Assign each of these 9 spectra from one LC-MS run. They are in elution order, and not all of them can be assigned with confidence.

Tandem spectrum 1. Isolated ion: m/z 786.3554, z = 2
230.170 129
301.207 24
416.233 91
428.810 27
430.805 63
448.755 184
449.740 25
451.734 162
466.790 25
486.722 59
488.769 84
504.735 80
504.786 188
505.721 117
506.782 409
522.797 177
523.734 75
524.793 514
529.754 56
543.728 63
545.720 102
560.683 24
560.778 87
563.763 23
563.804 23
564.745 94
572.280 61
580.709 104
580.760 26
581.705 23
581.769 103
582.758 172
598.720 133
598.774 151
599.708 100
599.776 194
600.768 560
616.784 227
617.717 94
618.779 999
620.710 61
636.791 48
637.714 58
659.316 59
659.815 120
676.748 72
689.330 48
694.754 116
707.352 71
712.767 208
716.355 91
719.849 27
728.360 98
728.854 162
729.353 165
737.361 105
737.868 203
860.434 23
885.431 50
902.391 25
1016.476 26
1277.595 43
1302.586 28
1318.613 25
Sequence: [+229.1629]-ADGSEGRPSS[+79.9663]SGR
Estimated probability: 0.35
Not ruled out: [+229.1629]-ADGSEGRPSSS[+79.9663]GR (0.30); [+229.1629]-ADGSEGRPS[+79.9663]SSGR (0.20)
These differ only in where the modification sits.
Fragment annotation (top candidate):
intact tag 230.170
b1 301.207
b2 416.233
b7^2+ 451.734
y11-H3PO4^2+ 529.754
y6-H3PO4 572.280
b5 689.330
prec-H3PO4^2+ 737.361
b7-NH3 885.431

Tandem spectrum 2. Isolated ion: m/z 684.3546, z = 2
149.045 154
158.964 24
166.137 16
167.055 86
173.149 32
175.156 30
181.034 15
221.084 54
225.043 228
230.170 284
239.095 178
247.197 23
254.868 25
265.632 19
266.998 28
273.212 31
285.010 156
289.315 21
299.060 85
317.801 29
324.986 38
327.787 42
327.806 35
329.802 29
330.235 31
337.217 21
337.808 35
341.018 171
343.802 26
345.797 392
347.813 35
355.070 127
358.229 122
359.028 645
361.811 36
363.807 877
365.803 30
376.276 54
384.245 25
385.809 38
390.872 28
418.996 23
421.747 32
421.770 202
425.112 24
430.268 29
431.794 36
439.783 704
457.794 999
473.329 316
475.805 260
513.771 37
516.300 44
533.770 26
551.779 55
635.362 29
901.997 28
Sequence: [+229.1629]-QASPS[+79.9663]DPK[+229.1629]
Estimated probability: 0.85
Not ruled out: [+229.1629]-QAS[+79.9663]PSDPK[+229.1629] (0.05)
These differ only in where the modification sits.
Modified residues: a TMT 6/10/11-plex tag on the N-terminus, phosphorylation on S5 and a TMT 6/10/11-plex tag on K8
Bonds covered: 4 of 7
Fragment annotation (top candidate):
intact tag 230.170
a1 330.235
b1 358.229
y1 376.276
y2 473.329
b3 516.300
prec-H3PO4^2+ 635.362

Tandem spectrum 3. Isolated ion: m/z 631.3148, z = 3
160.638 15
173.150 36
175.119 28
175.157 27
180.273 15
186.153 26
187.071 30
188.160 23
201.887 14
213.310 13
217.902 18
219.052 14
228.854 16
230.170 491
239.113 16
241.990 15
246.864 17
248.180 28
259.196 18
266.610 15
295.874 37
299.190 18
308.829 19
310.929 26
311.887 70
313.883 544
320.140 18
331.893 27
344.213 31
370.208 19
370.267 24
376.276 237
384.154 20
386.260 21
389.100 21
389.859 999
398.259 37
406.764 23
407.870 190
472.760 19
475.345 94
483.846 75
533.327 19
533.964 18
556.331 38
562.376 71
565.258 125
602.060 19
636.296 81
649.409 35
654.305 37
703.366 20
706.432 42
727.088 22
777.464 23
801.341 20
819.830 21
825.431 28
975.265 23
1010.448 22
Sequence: [+229.1629]-S[+79.9663]VSAM[+15.9949]GEQAGSSVK[+229.1629]
Estimated probability: 0.95
Not ruled out: none in contention
Modified residues: a TMT 6/10/11-plex tag on the N-terminus, phosphorylation on S1, oxidation on M5 and a TMT 6/10/11-plex tag on K14
Bonds covered: 8 of 13
Fragment annotation:
intact tag 230.170
y1 376.276
b2-H3PO4 398.259
y2 475.345
b4-H3PO4 556.331
y3 562.376
b3-H2O 565.258
b4-H2O 636.296
y4 649.409
b4 654.305
b5-H3PO4 703.366
y5 706.432
y6 777.464
b5 801.341

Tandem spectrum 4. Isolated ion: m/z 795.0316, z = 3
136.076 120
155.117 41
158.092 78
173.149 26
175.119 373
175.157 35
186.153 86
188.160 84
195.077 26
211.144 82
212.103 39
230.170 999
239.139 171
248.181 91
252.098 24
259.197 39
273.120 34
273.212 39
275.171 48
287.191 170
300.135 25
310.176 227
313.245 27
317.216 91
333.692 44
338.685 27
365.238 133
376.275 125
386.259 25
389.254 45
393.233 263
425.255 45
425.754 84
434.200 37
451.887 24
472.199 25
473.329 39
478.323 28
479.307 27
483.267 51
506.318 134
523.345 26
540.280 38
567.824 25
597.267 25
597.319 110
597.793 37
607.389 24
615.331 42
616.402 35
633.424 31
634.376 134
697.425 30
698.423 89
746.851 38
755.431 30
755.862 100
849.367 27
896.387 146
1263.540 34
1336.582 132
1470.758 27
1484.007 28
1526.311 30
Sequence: [+229.1629]-YLQSGS[+79.9663]EDDDDTDTK[+229.1629]R
Estimated probability: 0.55
Not ruled out: [+229.1629]-YLQS[+79.9663]GSEDDDDTDTK[+229.1629]R (0.40)
These differ only in where the modification sits.
Fragment annotation (top candidate):
Imm-Y 136.076
y1-NH3 158.092
y1 175.119
intact tag 230.170
int QSG 273.120
y3^2+ 317.216
a1 365.238
b1 393.233
y5^2+ 425.255
a2 478.323
b2 506.318
y7^2+ 540.280
y8^2+ 597.793
y3-NH3 616.402
y3 633.424
b3 634.376

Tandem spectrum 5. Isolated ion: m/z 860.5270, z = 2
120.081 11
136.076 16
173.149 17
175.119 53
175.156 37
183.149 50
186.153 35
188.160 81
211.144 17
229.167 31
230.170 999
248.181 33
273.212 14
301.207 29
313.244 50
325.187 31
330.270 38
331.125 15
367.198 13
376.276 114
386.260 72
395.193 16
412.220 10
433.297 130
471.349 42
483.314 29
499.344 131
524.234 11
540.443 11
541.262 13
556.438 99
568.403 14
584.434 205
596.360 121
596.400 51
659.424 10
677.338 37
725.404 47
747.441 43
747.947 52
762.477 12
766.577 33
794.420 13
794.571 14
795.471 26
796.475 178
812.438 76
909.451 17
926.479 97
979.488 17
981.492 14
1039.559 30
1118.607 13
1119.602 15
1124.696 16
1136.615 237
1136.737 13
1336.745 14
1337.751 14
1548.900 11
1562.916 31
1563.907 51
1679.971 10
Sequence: [+229.1629]-AVVPAELNVPGLRR
Estimated probability: 0.90
Not ruled out: none in contention
Modified residues: a TMT 6/10/11-plex tag on the N-terminus
Bonds covered: 5 of 13
Fragment annotation:
y1 175.119
intact tag 230.170
a1 273.212
b1 301.207
a3 471.349
y4-H2O 483.314
b3 499.344
a4 568.403
b4 596.400
b6 796.475

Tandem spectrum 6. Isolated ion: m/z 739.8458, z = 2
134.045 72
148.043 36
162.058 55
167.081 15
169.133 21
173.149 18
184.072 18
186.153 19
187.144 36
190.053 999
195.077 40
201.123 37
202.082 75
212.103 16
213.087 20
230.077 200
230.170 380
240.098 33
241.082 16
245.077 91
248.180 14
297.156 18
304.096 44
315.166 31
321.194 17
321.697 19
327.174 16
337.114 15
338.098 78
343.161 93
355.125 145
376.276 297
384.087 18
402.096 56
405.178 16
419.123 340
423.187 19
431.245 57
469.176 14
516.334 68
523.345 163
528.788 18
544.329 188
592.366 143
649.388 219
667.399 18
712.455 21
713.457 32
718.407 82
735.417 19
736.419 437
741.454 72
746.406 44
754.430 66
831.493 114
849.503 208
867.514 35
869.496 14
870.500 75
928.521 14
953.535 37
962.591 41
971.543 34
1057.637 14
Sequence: [+42.0106]-M[+15.9949]NDLLSGS[+79.9663]FK[+229.1629]
Estimated probability: 0.80
Not ruled out: [+42.0106]-M[+15.9949]NDLLS[+79.9663]GSFK[+229.1629] (0.20)
These differ only in where the modification sits.
Fragment annotation (top candidate):
a1 162.058
b1 190.053
int LS 201.123
int ND-CO 202.082
int ND 230.077
intact tag 230.170
b2-CH4SO 240.098
b2 304.096
int NDL 343.161
b3-CH4SO 355.125
y1 376.276
b3-NH3 402.096
b3 419.123
y2 523.345
y3-H3PO4 592.366
y4-H3PO4 649.388
y5-H3PO4 736.419
y6-H3PO4 849.503
y7-H3PO4 962.591

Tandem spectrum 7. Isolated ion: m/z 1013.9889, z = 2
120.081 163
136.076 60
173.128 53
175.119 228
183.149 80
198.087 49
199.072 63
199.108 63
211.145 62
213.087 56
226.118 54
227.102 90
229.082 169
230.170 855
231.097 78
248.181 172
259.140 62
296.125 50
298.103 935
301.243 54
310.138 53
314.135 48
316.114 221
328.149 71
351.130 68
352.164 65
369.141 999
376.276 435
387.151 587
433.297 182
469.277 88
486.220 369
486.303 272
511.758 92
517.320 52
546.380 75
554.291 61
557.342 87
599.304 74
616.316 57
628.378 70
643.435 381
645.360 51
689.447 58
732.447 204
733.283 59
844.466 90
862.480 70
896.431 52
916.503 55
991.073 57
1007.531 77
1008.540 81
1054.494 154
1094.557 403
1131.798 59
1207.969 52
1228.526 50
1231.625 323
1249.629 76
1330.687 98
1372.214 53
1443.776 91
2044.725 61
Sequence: [+42.0106]-GESAVLVHS[+79.9663]YSFAAPITR
Estimated probability: 0.80
Not ruled out: [+42.0106]-GESAVLVHSYS[+79.9663]FAAPITR (0.20)
These differ only in where the modification sits.
Fragment annotation (top candidate):
Imm-F 120.081
Imm-Y 136.076
y1 175.119
int PI-CO 183.149
int PI 211.145
b2 229.082
y2-NH3 259.140
b3-H2O 298.103
b3 316.114
b4-H2O 369.141
b4 387.151
y4-NH3 469.277
b5 486.220
y4 486.303
y5 557.342
b6 599.304
y11-H3PO4^2+ 616.316
y6 628.378
y8-H2O 844.466
y8 862.480
y9-H2O 1007.531
y9-H2O isotope 1008.540
y10-H3PO4 1094.557
y11-H3PO4 1231.625
y12-H3PO4 1330.687
y13-H3PO4 1443.776

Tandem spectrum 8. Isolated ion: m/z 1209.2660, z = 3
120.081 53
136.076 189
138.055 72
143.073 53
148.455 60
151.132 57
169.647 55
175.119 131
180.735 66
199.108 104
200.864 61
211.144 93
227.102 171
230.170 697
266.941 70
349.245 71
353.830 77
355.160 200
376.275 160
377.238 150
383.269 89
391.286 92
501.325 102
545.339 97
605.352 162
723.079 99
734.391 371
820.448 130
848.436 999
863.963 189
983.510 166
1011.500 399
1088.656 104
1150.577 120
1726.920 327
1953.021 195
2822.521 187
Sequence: [+229.1629]-FVEENYPLPEQPEPLS[+79.9663]EDDSVK[+229.1629]ELQR
Estimated probability: 0.75
Not ruled out: [+229.1629]-FVEENYPLPEQPEPLSEDDS[+79.9663]VK[+229.1629]ELQR (0.10)
These differ only in where the modification sits.
Fragment annotation (top candidate):
Imm-F 120.081
Imm-Y 136.076
y1 175.119
int PE-CO 199.108
int PL 211.144
int PE 227.102
intact tag 230.170
a1 349.245
int PEQ 355.160
b1 377.238
y6^2+ 501.325
b3 605.352
b4 734.391
b5 848.436
y13-H3PO4^2+ 863.963
a6 983.510
b6 1011.500
y7 1088.656
y13-H3PO4 1726.920
y15-H3PO4 1953.021

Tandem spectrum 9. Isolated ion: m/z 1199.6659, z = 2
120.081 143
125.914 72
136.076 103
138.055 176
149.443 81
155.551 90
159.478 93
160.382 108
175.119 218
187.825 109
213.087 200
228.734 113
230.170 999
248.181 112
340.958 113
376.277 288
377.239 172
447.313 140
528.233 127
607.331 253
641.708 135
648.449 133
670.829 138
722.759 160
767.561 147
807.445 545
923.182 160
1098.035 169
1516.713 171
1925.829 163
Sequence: [+229.1629]-FETLSYLPDLSDVELAK[+229.1629]
Estimated probability: 0.90
Not ruled out: none in contention
Modified residues: a TMT 6/10/11-plex tag on the N-terminus and a TMT 6/10/11-plex tag on K17
Bonds covered: 5 of 16
Fragment annotation:
Imm-F 120.081
Imm-Y 136.076
intact tag 230.170
y1 376.277
b1 377.239
y2 447.313
int PDLSD 528.233
b3 607.331
b5 807.445

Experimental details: The sample comes from Arabidopsis thaliana. Sample details: material: leaf thylakoid membrane; extract: phosphopeptides (Fe3+-NTA IMAC enrichment); fraction: 03. The peptides come from proteins digested with trypsin. Spectra were acquired on Q Exactive.